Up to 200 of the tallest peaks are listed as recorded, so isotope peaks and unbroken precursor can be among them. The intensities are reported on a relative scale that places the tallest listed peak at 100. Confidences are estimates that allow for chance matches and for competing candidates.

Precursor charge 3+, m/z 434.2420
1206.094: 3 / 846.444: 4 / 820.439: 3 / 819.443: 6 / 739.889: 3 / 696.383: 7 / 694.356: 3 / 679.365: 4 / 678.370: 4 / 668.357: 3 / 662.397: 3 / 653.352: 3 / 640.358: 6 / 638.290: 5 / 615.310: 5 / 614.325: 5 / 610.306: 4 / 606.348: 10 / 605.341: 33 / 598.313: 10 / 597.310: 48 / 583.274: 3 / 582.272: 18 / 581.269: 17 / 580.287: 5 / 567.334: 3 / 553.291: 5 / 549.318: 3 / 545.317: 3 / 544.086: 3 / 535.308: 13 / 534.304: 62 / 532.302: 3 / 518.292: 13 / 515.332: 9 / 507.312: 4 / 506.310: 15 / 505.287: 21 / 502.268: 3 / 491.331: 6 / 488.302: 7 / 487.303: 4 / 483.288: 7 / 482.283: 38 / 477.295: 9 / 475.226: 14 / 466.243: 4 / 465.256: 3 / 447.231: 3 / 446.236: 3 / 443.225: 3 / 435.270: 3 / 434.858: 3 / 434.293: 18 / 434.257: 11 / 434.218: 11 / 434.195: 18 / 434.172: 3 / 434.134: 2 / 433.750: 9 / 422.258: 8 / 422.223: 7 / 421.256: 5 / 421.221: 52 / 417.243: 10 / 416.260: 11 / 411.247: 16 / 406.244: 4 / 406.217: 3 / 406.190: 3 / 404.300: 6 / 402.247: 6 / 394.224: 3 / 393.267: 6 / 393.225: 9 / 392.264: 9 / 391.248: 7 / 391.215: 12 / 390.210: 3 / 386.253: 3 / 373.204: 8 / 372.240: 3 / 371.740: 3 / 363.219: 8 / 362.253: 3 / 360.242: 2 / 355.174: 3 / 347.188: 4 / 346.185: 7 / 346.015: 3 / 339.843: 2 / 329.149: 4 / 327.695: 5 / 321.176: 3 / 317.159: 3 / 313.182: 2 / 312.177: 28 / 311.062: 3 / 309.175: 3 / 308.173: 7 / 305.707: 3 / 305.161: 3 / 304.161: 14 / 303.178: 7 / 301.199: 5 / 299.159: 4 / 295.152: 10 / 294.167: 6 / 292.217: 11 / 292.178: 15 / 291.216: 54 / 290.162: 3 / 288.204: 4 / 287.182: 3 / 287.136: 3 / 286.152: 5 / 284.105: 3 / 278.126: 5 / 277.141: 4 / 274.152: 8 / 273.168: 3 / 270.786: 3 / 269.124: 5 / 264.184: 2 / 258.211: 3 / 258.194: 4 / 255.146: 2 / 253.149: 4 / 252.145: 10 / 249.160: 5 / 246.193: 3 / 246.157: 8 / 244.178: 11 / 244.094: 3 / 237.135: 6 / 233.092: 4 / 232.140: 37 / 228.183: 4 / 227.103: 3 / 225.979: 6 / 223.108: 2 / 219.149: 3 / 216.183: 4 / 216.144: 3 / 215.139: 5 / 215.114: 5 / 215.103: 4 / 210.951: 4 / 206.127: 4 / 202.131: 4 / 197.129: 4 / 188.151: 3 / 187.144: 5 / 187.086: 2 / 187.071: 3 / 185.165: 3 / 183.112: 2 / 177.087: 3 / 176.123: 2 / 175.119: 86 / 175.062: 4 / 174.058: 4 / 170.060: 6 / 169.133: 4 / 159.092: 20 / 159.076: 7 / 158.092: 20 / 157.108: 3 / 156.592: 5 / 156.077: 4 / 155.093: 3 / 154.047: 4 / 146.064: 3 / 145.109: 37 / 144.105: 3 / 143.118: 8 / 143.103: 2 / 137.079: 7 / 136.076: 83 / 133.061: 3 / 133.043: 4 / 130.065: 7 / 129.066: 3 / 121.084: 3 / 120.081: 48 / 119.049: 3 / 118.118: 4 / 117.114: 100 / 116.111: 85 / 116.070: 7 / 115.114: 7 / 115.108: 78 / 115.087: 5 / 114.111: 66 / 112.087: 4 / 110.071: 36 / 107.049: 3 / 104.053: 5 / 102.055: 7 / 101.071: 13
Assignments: 175.119 y1 +R; 312.177 y2 +H; 156.592 y2 2+; 411.247 y3 +V; 206.127 y3 2+; 482.283 y4 +A; 597.310 y5 +D; 299.159 y5 2+; 696.383 y6 +V; 292.178 b1 +[iTRAQ4plex]-F; 421.221 b2 +E; 534.304 b3 +L; 605.341 b4 +A; 819.443 b6 +VD; 157.108 y1-H2O; 158.092 y1-NH3; 294.167 y2-H2O; 295.152 y2-NH3; 465.256 y4-NH3; 580.287 y5-NH3; 678.370 y6-H2O; 264.184 a1; 393.225 a2; 506.310 a3; 159.076 internal-DA-CO; 187.071 internal-DA; 215.103 internal-VD; 237.135 internal-VH; 308.173 internal-AVH; 102.055 immonium E; 110.071 immonium H; 112.087 immonium R-NH3; 120.081 immonium F; 145.109 tag ion; 114.111 tag reporter; 115.108 tag reporter; 115.114 tag reporter; 116.111 tag reporter; 117.114 tag reporter; 118.118 tag reporter M+1; 121.084 immonium F M+1; 176.123 y1 M+1; 309.175 internal-AVH M+1; 313.182 y2 M+1; 422.223 b2 M+1; 483.288 y4 M+1; 507.312 a3 M+1; 535.308 b3 M+1; 598.313 y5 M+1; 606.348 b4 M+1; 820.439 b6 M+1
Candidate: [iTRAQ4plex]-FELAVDAVHR
Probability: 99%
Modified residues: an iTRAQ 4-plex tag on the N-terminus | Matched intensity: 52% | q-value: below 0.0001 | Protein: Ataxin-2-like protein (Atxn2l, Q7TQH0) | Protein positions: 154-163 | Neutral mass: 1299.704 Da

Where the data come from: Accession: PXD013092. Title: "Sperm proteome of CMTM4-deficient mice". Source organism: Mus musculus. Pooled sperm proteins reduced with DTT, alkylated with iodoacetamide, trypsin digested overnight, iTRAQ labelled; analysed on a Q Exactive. Sample conditions: material: sperm; itraq mix: Cmtm4 knockout and wild type. Proteolysis: trypsin. These spectra were measured on Q Exactive.